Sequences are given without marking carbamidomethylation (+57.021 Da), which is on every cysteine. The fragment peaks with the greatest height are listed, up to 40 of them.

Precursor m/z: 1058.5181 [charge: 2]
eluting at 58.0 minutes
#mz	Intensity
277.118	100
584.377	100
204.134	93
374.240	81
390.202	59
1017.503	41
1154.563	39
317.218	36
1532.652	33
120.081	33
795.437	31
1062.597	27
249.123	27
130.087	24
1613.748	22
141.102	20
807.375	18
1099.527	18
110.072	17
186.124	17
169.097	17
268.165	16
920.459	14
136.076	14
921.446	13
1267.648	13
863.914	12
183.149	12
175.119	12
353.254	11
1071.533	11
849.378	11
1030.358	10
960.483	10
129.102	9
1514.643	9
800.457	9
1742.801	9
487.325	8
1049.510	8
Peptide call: no confident match
Precursor neutral mass: 2115.022 Da

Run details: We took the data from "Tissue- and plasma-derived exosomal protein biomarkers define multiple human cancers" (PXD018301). The study's record names Homo sapiens and Mus musculus. The study profiles the proteome of exosomes and exomeres from cancer cell lines, tissue explants, plasma and other bodily fluids to find pan-exosome markers and cancer-specific exosomal protein biomarkers. Sample conditions: strain: 4T1 (breast cancer cell line); material: exosomes from cell culture supernatant; extract: sequential ultracentrifugation, tryptic digest. enzyme=trypsin. Frag. method: HCD.